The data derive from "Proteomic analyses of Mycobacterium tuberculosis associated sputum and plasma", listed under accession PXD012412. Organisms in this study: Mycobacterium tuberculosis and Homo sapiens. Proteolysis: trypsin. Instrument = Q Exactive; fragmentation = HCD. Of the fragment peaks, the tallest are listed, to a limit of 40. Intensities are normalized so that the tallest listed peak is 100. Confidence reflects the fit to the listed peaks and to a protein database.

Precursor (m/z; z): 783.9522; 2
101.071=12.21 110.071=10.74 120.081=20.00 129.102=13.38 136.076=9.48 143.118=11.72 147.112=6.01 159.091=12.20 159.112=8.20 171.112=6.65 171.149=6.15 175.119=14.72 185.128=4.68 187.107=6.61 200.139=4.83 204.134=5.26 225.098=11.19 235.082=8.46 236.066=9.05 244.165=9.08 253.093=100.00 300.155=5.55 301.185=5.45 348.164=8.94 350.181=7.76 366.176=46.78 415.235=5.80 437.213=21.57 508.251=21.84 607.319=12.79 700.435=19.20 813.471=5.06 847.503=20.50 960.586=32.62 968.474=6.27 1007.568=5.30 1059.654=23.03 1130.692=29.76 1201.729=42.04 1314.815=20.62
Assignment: DHLAAVLFPTTLIR
P(correct): 99%
Precursor error: -2.0 ppm | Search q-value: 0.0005 | Organism: Homo sapiens | Peptide ends: one end was not made by the enzyme | Stretches of unproven order: D1-H2, P9-I13
What each peak is: 175.119 [y1+], 700.435 [y6+], 847.503 [y7+], 960.586 [y8+], 1059.654 [y9+], 1130.692 [y10+], 1201.729 [y11+], 1314.815 [y12+], 253.093 [b2+], 366.176 [b3+], 437.213 [b4+], 508.251 [b5+], 607.319 [b6+], 235.082 [b2-H2O+], 348.164 [b3-H2O+], 225.098 [a2+], 143.118 [int(AV-CO)], 171.112 [int(AV)], 185.128 [int(LA)], 300.155 [int(PTT)], 110.071 [imm. H], 120.081 [imm. F]